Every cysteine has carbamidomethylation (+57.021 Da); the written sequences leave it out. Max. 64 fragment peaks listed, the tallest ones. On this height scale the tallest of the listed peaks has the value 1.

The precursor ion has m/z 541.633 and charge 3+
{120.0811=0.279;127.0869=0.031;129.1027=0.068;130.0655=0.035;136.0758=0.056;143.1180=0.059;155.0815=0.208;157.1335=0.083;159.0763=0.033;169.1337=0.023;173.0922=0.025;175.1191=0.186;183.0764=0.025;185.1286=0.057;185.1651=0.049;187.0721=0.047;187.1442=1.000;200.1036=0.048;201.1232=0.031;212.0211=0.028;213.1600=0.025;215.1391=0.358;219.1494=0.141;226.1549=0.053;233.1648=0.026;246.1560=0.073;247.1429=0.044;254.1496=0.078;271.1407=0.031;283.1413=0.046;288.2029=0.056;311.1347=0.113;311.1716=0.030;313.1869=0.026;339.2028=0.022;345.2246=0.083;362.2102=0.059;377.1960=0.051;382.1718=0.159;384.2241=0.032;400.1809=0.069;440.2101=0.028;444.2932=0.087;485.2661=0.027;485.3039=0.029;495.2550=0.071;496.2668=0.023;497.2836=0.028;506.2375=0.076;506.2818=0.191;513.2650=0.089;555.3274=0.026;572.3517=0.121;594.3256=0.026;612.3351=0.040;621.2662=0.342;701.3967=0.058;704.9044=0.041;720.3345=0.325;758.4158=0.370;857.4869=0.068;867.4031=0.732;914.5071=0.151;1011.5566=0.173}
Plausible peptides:
#1 EAGAALVPGVGEQVVAR | 0.99
Mods: none
Molecular formula: C70H119N21O23
Calculated mass: 1621.8788 Da
Explained intensity: 34%
Backbone bonds with an ion: 12 of 16
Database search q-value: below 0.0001
Source protein: Sugar transport protein (ABC superfamily, atp_bind) (N-terminal) putative phenotypic repressor of mal operon (C-terminal) (FRAAL3762, Q0RJA7)
Position in protein: 361-377
Precursor neutral mass: 1621.877 Da
Stretches of unproven order: E1-A5
Assigned peaks:
{120.0811=0.279 = ?;127.0869=0.031 = ?;129.1027=0.068 = ?;130.0655=0.035 = ?;136.0758=0.056 = ?;143.1180=0.059 = ?;155.0815=0.208 = ?;157.1335=0.083 = ?;159.0763=0.033 = ?;169.1337=0.023 = ?;173.0922=0.025 = a2;175.1191=0.186 = y1;183.0764=0.025 = b2-H2O;185.1286=0.057 = ?;185.1651=0.049 = ?;187.0721=0.047 = ?;187.1442=1.000 = ?;200.1036=0.048 = int AGA;201.1232=0.031 = ?;212.0211=0.028 = ?;213.1600=0.025 = ?;215.1391=0.358 = ?;219.1494=0.141 = ?;226.1549=0.053 = ?;233.1648=0.026 = ?;246.1560=0.073 = y2;247.1429=0.044 = ?;254.1496=0.078 = int VPG;271.1407=0.031 = int AGAA;283.1413=0.046 = ?;288.2029=0.056 = ?;311.1347=0.113 = b4-H2O;311.1716=0.030 = int PGVG;313.1869=0.026 = int GAAL;339.2028=0.022 = ?;345.2246=0.083 = y3;362.2102=0.059 = ?;377.1960=0.051 = ?;382.1718=0.159 = b5-H2O;384.2241=0.032 = ?;400.1809=0.069 = b5;440.2101=0.028 = ?;444.2932=0.087 = y4;485.2661=0.027 = ?;485.3039=0.029 = ?;495.2550=0.071 = b6-H2O;496.2668=0.023 = ?;497.2836=0.028 = ?;506.2375=0.076 = ?;506.2818=0.191 = y10²⁺;513.2650=0.089 = b6;555.3274=0.026 = y5-NH3;572.3517=0.121 = y5;594.3256=0.026 = b7-H2O;612.3351=0.040 = b7;621.2662=0.342 = ?;701.3967=0.058 = y6;704.9044=0.041 = ?;720.3345=0.325 = ?;758.4158=0.370 = y7;857.4869=0.068 = y8;867.4031=0.732 = ?;914.5071=0.151 = y9;1011.5566=0.173 = y10}

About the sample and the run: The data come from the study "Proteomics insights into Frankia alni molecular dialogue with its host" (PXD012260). The biological material was derived from Frankia alni ACN14a. Experimental condition: strain: ACN14a. Enzyme used for proteolysis: trypsin. The spectra were recorded on Q Exactive.